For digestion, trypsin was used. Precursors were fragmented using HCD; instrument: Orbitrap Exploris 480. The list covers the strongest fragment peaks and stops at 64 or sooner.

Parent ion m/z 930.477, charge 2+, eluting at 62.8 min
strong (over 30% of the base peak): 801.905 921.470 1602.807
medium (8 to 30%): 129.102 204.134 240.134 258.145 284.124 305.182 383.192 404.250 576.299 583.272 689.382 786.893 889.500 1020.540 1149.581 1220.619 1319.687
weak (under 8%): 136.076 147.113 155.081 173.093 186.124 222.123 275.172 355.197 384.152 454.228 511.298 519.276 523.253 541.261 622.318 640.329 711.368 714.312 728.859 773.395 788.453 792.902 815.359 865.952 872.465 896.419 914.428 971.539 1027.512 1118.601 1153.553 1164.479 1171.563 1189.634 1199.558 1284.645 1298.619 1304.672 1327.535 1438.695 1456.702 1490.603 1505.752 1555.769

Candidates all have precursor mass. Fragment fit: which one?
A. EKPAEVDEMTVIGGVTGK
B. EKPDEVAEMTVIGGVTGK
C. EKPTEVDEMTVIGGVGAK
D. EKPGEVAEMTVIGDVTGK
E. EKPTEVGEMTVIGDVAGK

EKPGEVAEMTVIGDVTGK (D). Tally of matched b and y ions: 13 for A, 13 for B, 8 for C, 27 for D and 9 for E.

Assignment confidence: 0.99
Identified fragments:
m/z 129.102: y1-H2O
m/z 147.113: y1
m/z 155.081: int. PG
m/z 186.124: y2-H2O
m/z 204.134: y2
m/z 240.134: b2-H2O
m/z 258.145: b2
m/z 284.124: int. PGE
m/z 305.182: y3
m/z 355.197: b3
m/z 383.192: int. PGEV
m/z 404.250: y4
m/z 454.228: int. PGEVA
m/z 519.276: y5
m/z 523.253: b5-H2O
m/z 541.261: b5
m/z 576.299: y6
m/z 583.272: int. PGEVAE
m/z 622.318: b6-H2O
m/z 640.329: b6
m/z 689.382: y7
m/z 711.368: b7
m/z 728.859: b14 2+
m/z 788.453: y8
m/z 792.902: y16-H2O 2+
m/z 801.905: y16 2+
m/z 865.952: y17 2+
m/z 872.465: y9-NH3
m/z 889.500: y9
m/z 921.470: prec-H2O 2+
m/z 1020.540: y10
m/z 1149.581: y11
m/z 1153.553: b11-H2O
m/z 1171.563: b11
m/z 1220.619: y12
m/z 1284.645: b12
m/z 1319.687: y13
m/z 1438.695: b14-H2O
m/z 1456.702: b14
m/z 1505.752: y15
m/z 1555.769: b15
m/z 1602.807: y16
Further peaks fit a co-eluting peptide: TADPGNDAFVVFDHVQK (2+, m/z 930.45): b2 173.093, y2 275.172, y4 511.298, y6 773.395, y9 1118.601, y10 1189.634